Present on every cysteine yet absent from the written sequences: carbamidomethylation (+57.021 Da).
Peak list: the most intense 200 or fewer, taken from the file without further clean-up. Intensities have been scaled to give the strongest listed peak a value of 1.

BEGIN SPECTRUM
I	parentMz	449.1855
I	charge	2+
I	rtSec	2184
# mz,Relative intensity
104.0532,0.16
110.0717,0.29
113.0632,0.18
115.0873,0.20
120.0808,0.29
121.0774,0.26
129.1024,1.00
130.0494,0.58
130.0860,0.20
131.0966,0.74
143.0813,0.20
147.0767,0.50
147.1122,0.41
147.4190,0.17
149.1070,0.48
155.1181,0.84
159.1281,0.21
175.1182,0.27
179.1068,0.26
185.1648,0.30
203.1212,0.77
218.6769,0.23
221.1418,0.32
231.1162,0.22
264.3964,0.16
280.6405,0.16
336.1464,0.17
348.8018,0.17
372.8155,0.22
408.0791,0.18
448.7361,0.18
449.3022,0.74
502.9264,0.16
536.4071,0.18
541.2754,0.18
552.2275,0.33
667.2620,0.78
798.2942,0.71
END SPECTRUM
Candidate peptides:
1) VMDNCMK | good
PTMs: only the fixed ones | Elemental formula: C34H60N10O12S3 | Theoretical neutral mass: 896.3554 Da | Precursor mass error: +1.1 ppm | Protein: NAD-dependent epimerase/dehydratase domain-containing protein (LOC112276157, A9TIB8) | Order not shown by the fragments: N4-M6
Labelled peaks:
104.0532 → immonium M
129.1024 → y1-H2O
130.0860 → y1-NH3
147.1122 → y1
203.1212 → a2
231.1162 → b2
552.2275 → y4
798.2942 → y6

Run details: Source organism: Physcomitrium patens. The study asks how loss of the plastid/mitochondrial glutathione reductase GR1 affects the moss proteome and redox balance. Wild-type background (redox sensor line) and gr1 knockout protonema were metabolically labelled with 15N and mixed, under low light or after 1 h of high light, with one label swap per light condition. Recorded for this sample: material: protonema; treatment: low light; mixed genotypes: wild type background (plastid roGFP2 sensor line) and gr1 knockout. Cleaved with trypsin. Instrument and fragmentation method: Q Exactive, HCD.